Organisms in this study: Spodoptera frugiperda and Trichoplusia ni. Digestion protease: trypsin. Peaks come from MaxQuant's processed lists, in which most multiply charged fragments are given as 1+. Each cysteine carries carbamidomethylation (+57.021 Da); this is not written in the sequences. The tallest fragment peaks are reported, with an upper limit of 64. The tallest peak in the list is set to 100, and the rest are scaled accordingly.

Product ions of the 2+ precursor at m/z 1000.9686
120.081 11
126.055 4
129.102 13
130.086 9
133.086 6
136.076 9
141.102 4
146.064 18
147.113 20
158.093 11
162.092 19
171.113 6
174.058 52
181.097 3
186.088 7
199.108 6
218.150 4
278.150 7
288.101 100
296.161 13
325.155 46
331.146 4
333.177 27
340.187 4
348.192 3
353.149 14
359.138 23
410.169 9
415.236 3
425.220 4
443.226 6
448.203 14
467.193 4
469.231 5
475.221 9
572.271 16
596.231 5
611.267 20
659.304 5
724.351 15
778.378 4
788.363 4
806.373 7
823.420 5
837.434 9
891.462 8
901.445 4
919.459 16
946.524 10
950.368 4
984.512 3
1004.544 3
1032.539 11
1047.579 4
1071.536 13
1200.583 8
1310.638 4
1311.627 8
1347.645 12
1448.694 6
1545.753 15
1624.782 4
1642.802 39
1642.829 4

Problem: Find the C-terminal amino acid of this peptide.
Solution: The residue is lysine (K).

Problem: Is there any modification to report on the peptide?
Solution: Yes. Modification(s): acetylation on the N-terminus.

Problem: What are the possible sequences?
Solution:
1) [Acetyl]-MNAPPTFESFLLYDGEK (99%)

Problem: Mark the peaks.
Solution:
147.11: y1
333.18: y3
448.20: y4
611.27: y5
724.35: y6
837.43: y7
984.51: y8
1071.54: y9
1200.58: y10
1347.65: y11
1448.69: y12
1545.75: y13
1642.80: y14
174.06: b1
288.10: b2
359.14: b3
129.10: y1-H2O
130.09: y1-NH3
1624.78: y14-H2O
146.06: a1
331.15: a3
158.09: int NA-CO
171.11: int PT-CO
181.10: int PT-H2O
186.09: int NA
199.11: int PT
278.15: int PPT-H2O
296.16: int PPT
348.19: int SFL
443.23: int PPTF
475.22: int PTFE
572.27: int PPTFE
659.30: int PPTFES
120.08: immonium F
136.08: immonium Y